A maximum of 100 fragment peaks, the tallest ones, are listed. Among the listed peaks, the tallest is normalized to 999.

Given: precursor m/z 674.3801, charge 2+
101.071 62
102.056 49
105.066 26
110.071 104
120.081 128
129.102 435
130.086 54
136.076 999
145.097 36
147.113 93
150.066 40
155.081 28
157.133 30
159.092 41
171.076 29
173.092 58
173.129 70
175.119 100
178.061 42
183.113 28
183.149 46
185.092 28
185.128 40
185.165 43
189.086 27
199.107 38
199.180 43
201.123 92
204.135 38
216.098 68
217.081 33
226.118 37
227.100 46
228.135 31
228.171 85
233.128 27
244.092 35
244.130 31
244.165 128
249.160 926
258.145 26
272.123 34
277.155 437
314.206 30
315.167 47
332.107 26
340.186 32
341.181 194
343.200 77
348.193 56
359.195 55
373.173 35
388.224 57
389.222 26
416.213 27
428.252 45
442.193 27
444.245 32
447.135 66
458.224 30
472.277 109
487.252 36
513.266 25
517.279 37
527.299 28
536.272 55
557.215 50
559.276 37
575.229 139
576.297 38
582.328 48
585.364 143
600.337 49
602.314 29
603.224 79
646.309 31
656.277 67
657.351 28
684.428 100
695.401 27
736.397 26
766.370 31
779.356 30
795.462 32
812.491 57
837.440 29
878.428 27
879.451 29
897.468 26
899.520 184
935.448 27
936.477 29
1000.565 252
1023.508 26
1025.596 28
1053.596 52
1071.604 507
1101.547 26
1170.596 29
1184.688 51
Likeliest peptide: YLATSQVLLS[Formyl]PK, 90%
Formula: C62H102N14O19 | Calculated monoisotopic mass: 1346.7446 Da | Explained intensity: 66% | Bonds covered: 11 of 11 | Protein's organism: Mus musculus
Annotation: {"101.071": "imm Q", "129.102": "y1-H2O", "130.086": "y1-NH3", "136.076": "imm Y", "145.097": "AT-CO internal", "147.113": "y1", "155.081": "AT-H2O internal", "157.133": "LA-CO internal", "171.076": "TS-H2O internal", "173.092": "AT internal", "185.128": "LA internal", "189.086": "TS internal", "216.098": "SQ internal", "228.135": "QV internal", "244.165": "y2", "249.160": "a2", "277.155": "b2", "315.167": "SQV internal", "341.181": "y3-H2O", "348.193": "b3", "359.195": "y3", "416.213": "TSQV internal", "428.252": "SQVL internal", "472.277": "y4", "527.299": "y10-H2O^2", "536.272": "b5", "585.364": "y5", "684.428": "y6", "795.462": "y7-NH3", "812.491": "y7", "899.520": "y8", "1000.565": "y9", "1053.596": "y10-H2O", "1071.604": "y10", "1184.688": "y11"}

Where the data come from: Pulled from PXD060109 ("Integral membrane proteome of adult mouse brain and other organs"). The biological source of the sample is Mus musculus. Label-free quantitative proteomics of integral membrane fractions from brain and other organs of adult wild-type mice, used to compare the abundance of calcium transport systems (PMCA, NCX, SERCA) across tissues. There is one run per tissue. Conditions of this sample: genotype: wild type; material: spleen; extract: integral membrane fraction (carbonate-extracted); time: adult. Enzyme: trypsin.